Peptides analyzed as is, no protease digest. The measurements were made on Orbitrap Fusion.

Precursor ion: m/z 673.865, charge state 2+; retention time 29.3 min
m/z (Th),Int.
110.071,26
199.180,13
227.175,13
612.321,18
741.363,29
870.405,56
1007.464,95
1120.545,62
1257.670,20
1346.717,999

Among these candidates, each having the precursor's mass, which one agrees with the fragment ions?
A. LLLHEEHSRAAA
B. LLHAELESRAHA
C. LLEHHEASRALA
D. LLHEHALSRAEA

A, LLLHEEHSRAAA. The matched b and y ions number 7 for A, 3 for B, 3 for C and 3 for D.

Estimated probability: 99%
Peak annotations: 110.071 imm. H | 199.180 a2 | 227.175 b2 | 612.321 y6 | 741.363 y7 | 870.405 y8 | 1007.464 y9 | 1120.545 y10 | 1257.670 b11 | 1346.717 p